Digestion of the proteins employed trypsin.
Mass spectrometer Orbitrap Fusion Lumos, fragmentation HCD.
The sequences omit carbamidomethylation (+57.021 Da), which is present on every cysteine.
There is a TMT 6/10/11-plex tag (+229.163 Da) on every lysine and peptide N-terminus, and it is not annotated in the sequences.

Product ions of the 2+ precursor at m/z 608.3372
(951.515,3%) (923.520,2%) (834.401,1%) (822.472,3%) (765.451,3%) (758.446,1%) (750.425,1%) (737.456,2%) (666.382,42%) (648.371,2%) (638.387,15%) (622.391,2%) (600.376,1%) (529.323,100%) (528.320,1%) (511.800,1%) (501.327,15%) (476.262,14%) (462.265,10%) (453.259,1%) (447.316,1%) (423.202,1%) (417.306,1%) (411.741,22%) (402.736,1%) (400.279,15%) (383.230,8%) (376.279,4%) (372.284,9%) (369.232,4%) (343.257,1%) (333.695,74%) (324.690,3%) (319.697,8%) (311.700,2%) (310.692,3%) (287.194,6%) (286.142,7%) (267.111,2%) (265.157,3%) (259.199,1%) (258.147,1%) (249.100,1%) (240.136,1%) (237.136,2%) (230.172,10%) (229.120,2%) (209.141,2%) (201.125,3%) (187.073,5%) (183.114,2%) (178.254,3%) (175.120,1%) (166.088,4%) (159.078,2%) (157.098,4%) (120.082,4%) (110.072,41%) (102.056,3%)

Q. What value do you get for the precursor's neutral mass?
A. Mass (neutral) 1214.660 Da, computed as (m/z − 1.00728) × 2.

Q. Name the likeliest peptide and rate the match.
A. GIEHVGEVF
Certainty: 99%
Other candidates: -

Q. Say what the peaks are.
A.
529.323 → b3
333.695 → b4^2
666.382 → b4
110.072 → imm(H)
411.741 → b6^2
638.387 → a4
501.327 → a3
400.279 → b2
476.262 → b7^2
230.172 → tag ion
372.284 → a2
383.230 → b5^2
286.142 → int(VGE)
287.194 → b1
187.073 → int(GE)
157.098 → int(VG)
120.082 → imm(F)
166.088 → y1
765.451 → b5
324.690 → b4-18^2
102.056 → imm(E)
265.157 → y2
822.472 → b6
951.515 → b7
201.125 → int(EV-28)
648.371 → b4-18
159.078 → int(GE-28)
209.141 → int(HV-28)
737.456 → a5
267.111 → int(EH)
237.136 → int(HV)
923.520 → a7
229.120 → int(EV)
402.736 → b6-18^2
249.100 → int(EH-18)
259.199 → a1
423.202 → int(EHVG)

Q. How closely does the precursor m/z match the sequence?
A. The deviation from the calculated m/z of 608.3322 is +8.2 ppm.

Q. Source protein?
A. Putative gluconeogenesis factor (Dhaf_4721, B8FXW5), residues 226 to 234.